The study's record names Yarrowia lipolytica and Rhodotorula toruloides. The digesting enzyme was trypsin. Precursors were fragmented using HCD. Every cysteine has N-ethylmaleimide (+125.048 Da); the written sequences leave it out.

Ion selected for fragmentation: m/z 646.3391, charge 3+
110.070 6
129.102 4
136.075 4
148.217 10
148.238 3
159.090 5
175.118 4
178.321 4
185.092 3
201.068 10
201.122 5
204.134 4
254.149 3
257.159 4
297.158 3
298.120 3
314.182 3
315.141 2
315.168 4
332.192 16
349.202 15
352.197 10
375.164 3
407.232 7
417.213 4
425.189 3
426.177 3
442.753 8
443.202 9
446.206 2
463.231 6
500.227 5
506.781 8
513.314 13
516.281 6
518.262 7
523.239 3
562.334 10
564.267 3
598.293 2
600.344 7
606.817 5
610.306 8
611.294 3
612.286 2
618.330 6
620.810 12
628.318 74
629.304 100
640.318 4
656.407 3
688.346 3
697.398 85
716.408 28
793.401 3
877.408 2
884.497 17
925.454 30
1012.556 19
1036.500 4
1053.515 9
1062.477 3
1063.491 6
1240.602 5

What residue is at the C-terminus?
Arginine, i.e. R.

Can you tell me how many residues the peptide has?
Residue count: 17.

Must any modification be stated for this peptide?
No, there is none to report.

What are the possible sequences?
TLHPLPGPAQCPSPIQR
Match confidence: firm, 99%
Other possibilities: none close

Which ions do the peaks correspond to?
imm. H = 110.070, y1 = 175.118, internal-PS = 185.092, y4^2 = 257.159, y6^2 = 349.202, b3 = 352.197, b8^2 = 407.232, b9^2 = 442.753, y7^2 = 463.231, b10^2 = 506.781, y4 = 513.314, b5 = 562.334, y5 = 600.344, b11^2 = 620.810, y12^2 = 688.346, y6 = 697.398, b7 = 716.408, b9 = 884.497, y7 = 925.454, b10 = 1012.556, y8 = 1053.515, b11 = 1240.602